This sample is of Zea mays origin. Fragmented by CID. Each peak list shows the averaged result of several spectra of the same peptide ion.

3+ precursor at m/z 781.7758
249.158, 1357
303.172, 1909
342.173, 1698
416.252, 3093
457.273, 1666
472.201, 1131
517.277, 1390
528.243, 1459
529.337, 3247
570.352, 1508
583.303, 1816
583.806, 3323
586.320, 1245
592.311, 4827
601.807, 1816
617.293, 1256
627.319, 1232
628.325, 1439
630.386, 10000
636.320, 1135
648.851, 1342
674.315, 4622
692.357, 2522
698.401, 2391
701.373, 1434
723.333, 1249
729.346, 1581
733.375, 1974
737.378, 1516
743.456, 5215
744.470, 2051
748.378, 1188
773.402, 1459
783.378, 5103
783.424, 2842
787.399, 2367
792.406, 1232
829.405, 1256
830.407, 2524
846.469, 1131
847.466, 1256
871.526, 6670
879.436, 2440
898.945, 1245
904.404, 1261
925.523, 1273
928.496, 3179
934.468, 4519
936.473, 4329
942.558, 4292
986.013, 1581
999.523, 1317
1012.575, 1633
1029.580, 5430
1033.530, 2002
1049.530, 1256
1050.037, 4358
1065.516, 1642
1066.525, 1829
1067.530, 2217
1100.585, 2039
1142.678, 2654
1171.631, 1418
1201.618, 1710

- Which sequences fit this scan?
  * KVQTLQTEATTLSAQLTLLQVG (firm)

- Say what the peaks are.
  y3 (303.17), y4 (416.25), b4 (457.27), y5 (529.34), b5 (570.35), b11-18^2+ (592.31), y6 (630.39), b12-18^2+ (648.85), b13-18^2+ (692.36), b6 (698.40), b13^2+ (701.37), y7 (743.46), y7 isotope (744.47), b15-17^2+ (792.41), y8 (871.53), y9-17 (925.52), b8 (928.50), y9 (942.56), b9 (999.52), y10-17 (1012.58), y10 (1029.58), b10 (1100.59), y11 (1142.68), b11 (1201.62)

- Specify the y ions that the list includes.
  y3, y4, y5, y6, y7, y8, y9, y10 and y11.

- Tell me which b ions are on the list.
  b4, b5, b6, b8, b9, b10, b11 and b13.